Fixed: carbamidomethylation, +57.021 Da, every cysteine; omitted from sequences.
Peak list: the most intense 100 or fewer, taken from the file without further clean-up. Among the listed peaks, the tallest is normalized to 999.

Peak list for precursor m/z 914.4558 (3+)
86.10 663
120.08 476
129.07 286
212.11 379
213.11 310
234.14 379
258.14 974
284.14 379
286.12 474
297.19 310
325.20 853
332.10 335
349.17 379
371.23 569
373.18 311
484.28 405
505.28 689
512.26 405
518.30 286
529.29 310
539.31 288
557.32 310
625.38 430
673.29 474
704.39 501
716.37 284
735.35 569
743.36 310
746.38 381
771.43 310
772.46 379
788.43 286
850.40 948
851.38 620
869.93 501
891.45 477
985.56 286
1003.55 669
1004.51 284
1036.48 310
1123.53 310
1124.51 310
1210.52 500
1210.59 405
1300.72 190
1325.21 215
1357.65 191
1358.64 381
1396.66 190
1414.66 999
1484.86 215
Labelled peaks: 1414.66 y(14), 1003.55 b(8), 86.10 immonium L/I, 371.23 b(4), 735.35 y(7), 120.08 immonium F, 234.14 y(2), 349.17 y(3), 557.32 b(5), 1036.48 y(10), 1123.53 y(11)
Top hit: SGLLWFWLPNIGFSSSVDETGVDSK
Reliability: 90%
PTMs: none
Formula: C127H185N29O39
Matched intensity: 26%
Source protein: Protein AHNAK2 (AHNAK2, Q8IVF2)
Protein's organism: Homo sapiens
Precursor neutral mass: 2740.346 Da
Stretches of unproven order: S1-L4, F6-L8, P9-I11, G12-S14, S16-D18, E19-V22, S24-K25

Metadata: The sample analysed here came from Homo sapiens. The digestion used trypsin. The instrument was TripleTOF 5600.